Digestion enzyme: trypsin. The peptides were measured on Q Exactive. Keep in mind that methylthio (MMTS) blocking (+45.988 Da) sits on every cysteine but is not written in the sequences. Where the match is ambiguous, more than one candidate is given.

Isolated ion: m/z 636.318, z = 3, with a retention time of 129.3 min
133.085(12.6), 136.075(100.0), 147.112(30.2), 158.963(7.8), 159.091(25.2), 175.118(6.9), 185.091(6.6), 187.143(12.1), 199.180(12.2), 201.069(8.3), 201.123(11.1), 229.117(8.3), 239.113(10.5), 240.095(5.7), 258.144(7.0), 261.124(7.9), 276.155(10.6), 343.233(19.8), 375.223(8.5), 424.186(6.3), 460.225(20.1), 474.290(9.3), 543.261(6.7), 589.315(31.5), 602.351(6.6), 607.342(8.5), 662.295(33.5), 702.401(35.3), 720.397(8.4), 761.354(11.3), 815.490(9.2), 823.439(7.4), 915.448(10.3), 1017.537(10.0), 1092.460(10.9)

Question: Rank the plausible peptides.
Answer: THPYYVESDLLDVVEK
Match confidence: confident

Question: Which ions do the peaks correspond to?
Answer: 136.075 Y immonium, 147.112 y1, 201.123 int VE-CO, 229.117 int VE, 239.113 b2, 258.144 y2-H2O, 261.124 int PY, 276.155 y2, 375.223 y3, 424.186 int PYY, 474.290 y4, 589.315 y5, 662.295 b5, 702.401 y6, 761.354 b6, 815.490 y7, 1017.537 y9, 1092.460 b9